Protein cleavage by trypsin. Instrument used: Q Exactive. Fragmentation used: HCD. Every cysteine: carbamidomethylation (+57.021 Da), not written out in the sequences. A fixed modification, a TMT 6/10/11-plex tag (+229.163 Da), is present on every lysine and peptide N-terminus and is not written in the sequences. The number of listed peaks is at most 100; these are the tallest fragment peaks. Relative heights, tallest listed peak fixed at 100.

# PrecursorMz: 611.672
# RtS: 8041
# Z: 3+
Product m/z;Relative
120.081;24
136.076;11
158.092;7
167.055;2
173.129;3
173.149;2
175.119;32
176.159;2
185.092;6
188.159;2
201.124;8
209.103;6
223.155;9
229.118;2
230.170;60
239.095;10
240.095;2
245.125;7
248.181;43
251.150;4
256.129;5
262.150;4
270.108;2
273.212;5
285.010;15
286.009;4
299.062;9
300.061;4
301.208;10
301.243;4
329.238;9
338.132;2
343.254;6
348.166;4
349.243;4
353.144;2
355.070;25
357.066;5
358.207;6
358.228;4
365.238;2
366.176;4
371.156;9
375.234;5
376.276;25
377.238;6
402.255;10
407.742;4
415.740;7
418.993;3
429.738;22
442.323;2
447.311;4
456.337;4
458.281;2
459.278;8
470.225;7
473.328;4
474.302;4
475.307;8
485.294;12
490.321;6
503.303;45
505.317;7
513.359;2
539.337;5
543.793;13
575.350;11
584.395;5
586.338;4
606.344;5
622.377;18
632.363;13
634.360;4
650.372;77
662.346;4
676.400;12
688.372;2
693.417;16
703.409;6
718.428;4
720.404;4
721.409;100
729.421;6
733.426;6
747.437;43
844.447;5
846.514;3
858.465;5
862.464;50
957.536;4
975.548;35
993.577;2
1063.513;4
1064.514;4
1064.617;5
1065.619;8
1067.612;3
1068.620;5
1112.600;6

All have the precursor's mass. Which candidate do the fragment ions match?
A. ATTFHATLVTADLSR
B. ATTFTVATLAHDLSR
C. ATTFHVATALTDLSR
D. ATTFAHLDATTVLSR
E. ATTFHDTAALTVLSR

D, namely ATTFAHLDATTVLSR. Ion matches (b and y): 12 for A, 7 for B, 8 for C, 18 for D and 9 for E.

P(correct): 0.99
Marked peaks: b5 721.409; b4 650.372; cleaved tag 230.170; y8 862.464; b3 503.303; y7 747.437; y9 975.548; y1 175.119; imm. F 120.081; b6^2+ 429.738; a4 622.377; a5 693.417; b8^2+ 543.793; b4-H2O 632.363; b3-H2O 485.294; y6 676.400; y5 575.350; b2 402.255; b1 301.208; int HL-CO 223.155; int TV 201.124; a3 475.307; y1-NH3 158.092; y2-NH3 245.125; y3-NH3 358.207; y10 1112.600; int AH 209.103; y7-H2O 729.421; y8-H2O 844.447; y3 375.234; a1 273.212; b6 858.465; int HL 251.150; y4 474.302; y2 262.150; y9-H2O 957.536; int HLD 366.176; int TV-CO 173.129; int LD 229.118